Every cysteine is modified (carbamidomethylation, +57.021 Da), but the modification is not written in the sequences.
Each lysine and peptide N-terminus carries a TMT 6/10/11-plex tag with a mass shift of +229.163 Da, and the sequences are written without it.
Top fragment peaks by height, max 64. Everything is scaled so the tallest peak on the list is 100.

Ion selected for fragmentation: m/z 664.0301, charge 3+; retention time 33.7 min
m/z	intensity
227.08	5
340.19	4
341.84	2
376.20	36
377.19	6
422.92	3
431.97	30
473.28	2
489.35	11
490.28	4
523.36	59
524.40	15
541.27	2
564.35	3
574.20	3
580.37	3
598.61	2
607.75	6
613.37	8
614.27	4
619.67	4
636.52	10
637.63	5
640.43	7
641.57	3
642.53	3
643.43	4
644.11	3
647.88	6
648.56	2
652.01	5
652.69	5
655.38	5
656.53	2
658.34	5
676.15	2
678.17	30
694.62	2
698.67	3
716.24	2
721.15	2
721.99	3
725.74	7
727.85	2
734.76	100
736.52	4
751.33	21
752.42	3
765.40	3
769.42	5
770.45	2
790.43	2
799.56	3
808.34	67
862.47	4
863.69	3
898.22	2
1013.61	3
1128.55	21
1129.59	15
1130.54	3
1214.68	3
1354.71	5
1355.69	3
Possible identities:
- PTIVEEDDPELFK [99%]
Modified residues: only the fixed ones; Formula: C85[13C]8H146N16[15N]2O29; Mass error: -1.4 ppm; Matched intensity: 79%; Measured neutral mass: 1989.068 Da; Residues the ladder does not order: P1-I3, E6-D7
Peak identities: {"y1": 376.20, "y1+i": 377.19, "y5²⁺": 431.97, "y6²⁺": 489.35, "y2": 523.36, "y2+i": 524.40, "b3": 541.27, "b9²⁺": 613.37, "y3": 636.52, "y3+i": 637.63, "b4": 640.43, "b4+i": 641.57, "b10²⁺": 678.17, "b11²⁺": 734.76, "b5-H2O": 751.33, "b5-H2O+i": 752.42, "y4": 765.40, "b5": 769.42, "b5+i": 770.45, "b12²⁺": 808.34, "y5": 862.47, "b7": 1013.61, "b8": 1128.55, "b8+i": 1129.59, "b10": 1354.71, "b10+i": 1355.69}

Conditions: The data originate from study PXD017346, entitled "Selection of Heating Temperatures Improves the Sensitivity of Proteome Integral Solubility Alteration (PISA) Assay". The sample comes from Homo sapiens. The sample: material: cell line lysate. Protease: trypsin. The spectra come from Orbitrap Fusion, and fragmentation was by CID. Fragment masses are of low resolution, good to about 0.5 m/z.